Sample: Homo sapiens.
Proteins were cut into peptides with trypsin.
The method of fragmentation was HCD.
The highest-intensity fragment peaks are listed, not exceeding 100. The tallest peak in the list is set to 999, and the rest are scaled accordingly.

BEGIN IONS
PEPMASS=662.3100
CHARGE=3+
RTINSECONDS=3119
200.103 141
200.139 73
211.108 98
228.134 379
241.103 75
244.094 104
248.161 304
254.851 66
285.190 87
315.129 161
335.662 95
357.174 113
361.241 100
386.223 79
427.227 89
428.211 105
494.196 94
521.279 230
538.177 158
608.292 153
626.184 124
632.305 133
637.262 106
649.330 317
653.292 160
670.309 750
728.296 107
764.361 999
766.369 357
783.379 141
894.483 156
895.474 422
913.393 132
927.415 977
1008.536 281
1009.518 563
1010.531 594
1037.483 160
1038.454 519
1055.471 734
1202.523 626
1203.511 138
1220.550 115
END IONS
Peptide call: INEANQLM[+15.9949]QYDQC[+57.0215]LTK
Reliability: 99%
PTMs: oxidation on M8 and carbamidomethylation on C13
Mass error: +2.6 ppm
Intensity explained: 68%
Bond coverage: 12 of 15
From protein: N-acetylgalactosaminyltransferase 7 (GALNT7, Q86SF2)
Protein's organism: Homo sapiens
Observed mass: 1983.908 Da
Order not shown by the fragments: I1-N2, N5-Q6, T15-K16
Assignments: 200.139: a2, 211.108: b2-NH3, 228.134: b2, 248.161: y2, 315.129: internal NEA, 357.174: b3, 361.241: y3, 427.227: internal ANQL, 428.211: b4, 521.279: y4, 632.305: y5-NH3, 649.330: y5, 653.292: b6-NH3, 670.309: b6, 764.361: y6, 766.369: b7-NH3, 783.379: b7, 913.393: b8-NH3, 927.415: y7, 1037.483: y8-H2O, 1038.454: y8-NH3, 1055.471: y8, 1202.523: y9